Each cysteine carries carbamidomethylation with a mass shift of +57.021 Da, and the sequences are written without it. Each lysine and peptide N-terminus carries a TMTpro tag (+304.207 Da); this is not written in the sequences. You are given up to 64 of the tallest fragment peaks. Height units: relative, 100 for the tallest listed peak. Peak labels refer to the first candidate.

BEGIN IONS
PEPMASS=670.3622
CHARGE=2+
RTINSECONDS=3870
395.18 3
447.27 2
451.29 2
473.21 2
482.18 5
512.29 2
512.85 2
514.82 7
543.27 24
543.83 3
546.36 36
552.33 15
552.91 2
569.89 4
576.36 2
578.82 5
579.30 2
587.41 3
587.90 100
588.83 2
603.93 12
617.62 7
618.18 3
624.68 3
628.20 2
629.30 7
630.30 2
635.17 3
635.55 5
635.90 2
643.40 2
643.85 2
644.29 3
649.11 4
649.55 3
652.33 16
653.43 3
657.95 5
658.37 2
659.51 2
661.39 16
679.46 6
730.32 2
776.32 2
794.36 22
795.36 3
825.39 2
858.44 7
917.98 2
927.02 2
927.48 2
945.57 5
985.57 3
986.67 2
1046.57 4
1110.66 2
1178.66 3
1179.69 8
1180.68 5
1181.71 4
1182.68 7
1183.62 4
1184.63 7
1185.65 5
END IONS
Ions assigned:
y4 395.18
y5 482.18
y9 794.36
b2 447.27
b3 546.36
b4 643.40
b7 858.44
b8 945.57
b9 1046.57
y9-18 776.32
b8-18 927.48
precursor-18(2+) 661.39
y9 iso1 795.36
Leading candidate: AAVPSGASTGAF [99%]
Molecular formula: C53[13C]7H95N13[15N]2O19
Calculated monoisotopic mass: 1338.7104 Da
Error: -0.4 ppm
Matched intensity: 25%
Backbone bonds with an ion: 6 of 11
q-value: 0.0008
Species: Streptomyces formicae
Measured neutral mass: 1338.710 Da
Residues the ladder does not order: A1-A2, S5-A7, G10-F12

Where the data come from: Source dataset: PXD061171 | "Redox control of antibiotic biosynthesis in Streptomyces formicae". Source organism: Streptomyces formicae. Conditions of this sample: material: whole-cell biomass; medium: SFM agar; time: 5 days growth. Proteins were proteolysed with trypsin. Precursors were fragmented using CID; instrument: Orbitrap Eclipse. Fragment masses are of low resolution, good to about 0.5 m/z.